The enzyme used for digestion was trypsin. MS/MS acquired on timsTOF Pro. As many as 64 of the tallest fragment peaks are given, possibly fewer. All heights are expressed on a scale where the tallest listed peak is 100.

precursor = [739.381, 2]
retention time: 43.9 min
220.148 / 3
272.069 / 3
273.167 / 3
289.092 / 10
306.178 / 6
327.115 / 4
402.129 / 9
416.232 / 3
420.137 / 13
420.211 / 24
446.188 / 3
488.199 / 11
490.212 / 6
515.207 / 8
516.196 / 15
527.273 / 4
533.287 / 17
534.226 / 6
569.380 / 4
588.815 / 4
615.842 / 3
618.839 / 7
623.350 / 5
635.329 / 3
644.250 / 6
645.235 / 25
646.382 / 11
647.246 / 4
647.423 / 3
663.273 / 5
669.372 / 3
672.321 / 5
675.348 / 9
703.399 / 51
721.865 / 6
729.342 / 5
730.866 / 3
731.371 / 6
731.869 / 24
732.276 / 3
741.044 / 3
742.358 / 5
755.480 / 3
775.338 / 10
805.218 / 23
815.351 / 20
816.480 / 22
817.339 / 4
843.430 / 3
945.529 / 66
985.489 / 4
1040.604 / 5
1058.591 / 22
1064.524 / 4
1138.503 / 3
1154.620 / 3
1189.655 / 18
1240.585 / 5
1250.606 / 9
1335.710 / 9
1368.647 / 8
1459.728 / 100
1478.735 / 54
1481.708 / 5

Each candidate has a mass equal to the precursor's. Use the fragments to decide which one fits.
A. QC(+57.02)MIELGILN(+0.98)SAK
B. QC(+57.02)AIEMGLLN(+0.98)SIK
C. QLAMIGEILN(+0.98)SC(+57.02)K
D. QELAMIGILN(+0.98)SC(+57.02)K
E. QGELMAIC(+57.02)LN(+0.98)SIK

A, QC(+57.02)MIELGILN(+0.98)SAK. Count the b and y ions that match: 12 for A, 3 for B, 1 for C, 1 for D and 1 for E.

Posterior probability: 0.95
Matched peaks: 945.529 y9, 703.399 y7, 645.235 b5-NH3, 420.211 y4, 1058.591 y10, 816.480 y8, 815.351 b7-NH3, 1189.655 y11, 533.287 y5, 516.196 b4-NH3, 420.137 b3, 646.382 y6, 289.092 b2, 775.338 b6, 402.129 b3-H2O, 675.348 y12^2, 515.207 b4-H2O, 644.250 b5-H2O, 731.371 precursor-NH3^2 iso1, 1040.604 y10-H2O, 730.866 precursor-NH3^2, 272.069 b2-NH3